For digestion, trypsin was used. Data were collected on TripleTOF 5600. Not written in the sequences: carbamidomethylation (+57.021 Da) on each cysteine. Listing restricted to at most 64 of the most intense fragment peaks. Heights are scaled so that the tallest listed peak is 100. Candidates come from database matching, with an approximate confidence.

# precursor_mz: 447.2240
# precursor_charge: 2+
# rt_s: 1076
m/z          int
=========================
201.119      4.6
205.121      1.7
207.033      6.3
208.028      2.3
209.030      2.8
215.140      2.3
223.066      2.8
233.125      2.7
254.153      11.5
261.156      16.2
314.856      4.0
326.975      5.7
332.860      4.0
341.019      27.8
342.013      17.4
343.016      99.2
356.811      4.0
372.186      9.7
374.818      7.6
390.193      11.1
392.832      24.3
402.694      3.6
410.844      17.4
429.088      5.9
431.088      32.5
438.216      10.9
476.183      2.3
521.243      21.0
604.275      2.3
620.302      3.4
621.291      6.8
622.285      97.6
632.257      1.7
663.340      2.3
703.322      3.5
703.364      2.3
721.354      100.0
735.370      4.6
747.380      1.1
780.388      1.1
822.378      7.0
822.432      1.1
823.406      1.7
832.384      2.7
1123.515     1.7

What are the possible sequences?
ATVTMEGGK
Reliability: almost certain, 99%

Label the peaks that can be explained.
261.156 → y3
521.243 → y5
622.285 → y6
721.354 → y7
372.186 → y4-H2O
604.275 → y6-H2O
254.153 → b3-H2O
438.216 → precursor-H2O(2+)